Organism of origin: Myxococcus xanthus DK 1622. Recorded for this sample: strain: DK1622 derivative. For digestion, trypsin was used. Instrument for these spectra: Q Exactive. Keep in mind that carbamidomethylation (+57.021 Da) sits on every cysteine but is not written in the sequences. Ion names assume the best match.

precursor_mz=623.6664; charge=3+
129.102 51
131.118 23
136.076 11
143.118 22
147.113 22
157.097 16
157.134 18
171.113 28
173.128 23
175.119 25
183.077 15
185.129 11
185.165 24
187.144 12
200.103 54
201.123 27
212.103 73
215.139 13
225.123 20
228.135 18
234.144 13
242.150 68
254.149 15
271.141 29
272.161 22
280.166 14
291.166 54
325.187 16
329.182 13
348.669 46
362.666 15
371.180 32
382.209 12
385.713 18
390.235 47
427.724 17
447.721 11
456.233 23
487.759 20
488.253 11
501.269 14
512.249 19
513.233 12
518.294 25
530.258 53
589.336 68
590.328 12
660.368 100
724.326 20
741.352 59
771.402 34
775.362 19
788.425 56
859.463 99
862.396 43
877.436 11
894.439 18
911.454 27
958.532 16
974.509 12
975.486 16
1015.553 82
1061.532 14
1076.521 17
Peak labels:
* 147.113 = y1 +K
* 234.144 = y2 +S
* 291.166 = y3 +G
* 390.235 = y4 +V
* 518.294 = y5 +Q
* 589.336 = y6 +A
* 660.368 = y7 +A
* 788.425 = y8 +Q
* 859.463 = y9 +A
* 958.532 = y10 +V
* 1015.553 = y11 +G
* 242.150 = b2 +IQ
* 329.182 = b3 +S
* 530.258 = b5 +SN
* 741.352 = b7 +PN
* 911.454 = b9 +IG
* 129.102 = y1-18
* 501.269 = y5-17
* 771.402 = y8-17
* 385.713 = y8-18^2
* 225.123 = b2-17
* 512.249 = b5-18
* 513.233 = b5-17
* 724.326 = b7-17
* 894.439 = b9-17
* 143.118 = internal IG-28
* 157.097 = internal GV
* 171.113 = internal IG
* 200.103 = internal AQ
* 212.103 = internal NP
* 228.135 = internal NI
* 271.141 = internal AQA
* 325.187 = internal PNI
* 382.209 = internal PNIG
Matches: {"IQSSNPNIGVAQAAQVGSK": "99%"}
Formula: C78H133N25O28; Monoisotopic mass: 1867.9752 Da; Error: +1.2 ppm; Explained intensity: 69%; Cleavages seen: 15 of 18; Protein's organism: Myxococcus xanthus; Neutral mass: 1867.977 Da; Order not shown by the fragments: I1-Q2, S4-N5, P6-N7